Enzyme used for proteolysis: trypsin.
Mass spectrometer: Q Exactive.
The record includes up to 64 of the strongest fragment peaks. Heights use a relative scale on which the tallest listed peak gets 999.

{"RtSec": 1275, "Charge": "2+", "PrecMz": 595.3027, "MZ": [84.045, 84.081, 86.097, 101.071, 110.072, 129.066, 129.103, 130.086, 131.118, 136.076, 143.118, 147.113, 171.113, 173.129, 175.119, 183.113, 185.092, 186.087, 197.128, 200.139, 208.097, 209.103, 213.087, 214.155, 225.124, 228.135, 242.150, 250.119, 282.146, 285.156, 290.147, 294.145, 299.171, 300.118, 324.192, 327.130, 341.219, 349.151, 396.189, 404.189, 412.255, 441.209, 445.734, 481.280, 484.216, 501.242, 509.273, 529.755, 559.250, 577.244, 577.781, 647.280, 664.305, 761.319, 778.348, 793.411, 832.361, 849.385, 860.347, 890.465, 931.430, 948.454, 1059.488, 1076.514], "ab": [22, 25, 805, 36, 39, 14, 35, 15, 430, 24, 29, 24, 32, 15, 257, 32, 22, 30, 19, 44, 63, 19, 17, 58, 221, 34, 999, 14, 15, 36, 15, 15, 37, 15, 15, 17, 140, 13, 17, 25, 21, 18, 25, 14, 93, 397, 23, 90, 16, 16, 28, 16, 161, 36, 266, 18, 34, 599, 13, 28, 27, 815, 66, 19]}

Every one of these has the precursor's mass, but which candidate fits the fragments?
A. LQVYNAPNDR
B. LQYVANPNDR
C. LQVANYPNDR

Choose C, LQVANYPNDR. The number of matched b and y ions is 9 for A, 7 for B and 12 for C.

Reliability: almost certain, 99%
Explained peaks:
  175.119 y1
  290.147 y2
  404.189 y3
  501.242 y4
  664.305 y5
  778.348 y6
  849.385 y7
  948.454 y8
  1076.514 y9
  242.150 b2
  341.219 b3
  412.255 b4
  484.216 y4-NH3
  647.280 y5-NH3
  761.319 y6-NH3
  832.361 y7-NH3
  931.430 y8-NH3
  1059.488 y9-NH3
  529.755 y9-H2O(2+)
  225.124 b2-NH3
  324.192 b3-NH3
  509.273 b5-NH3
  214.155 a2
  143.118 int(VA-CO)
  171.113 int(VA)
  186.087 int(AN)
  200.139 int(QV-CO)
  228.135 int(QV)
  285.156 int(VAN)
  299.171 int(QVA)
  327.130 int(PND)
  349.151 int(ANY)
  84.045 immonium Q-NH3
  86.097 immonium L/I
  101.071 immonium Q
  136.076 immonium Y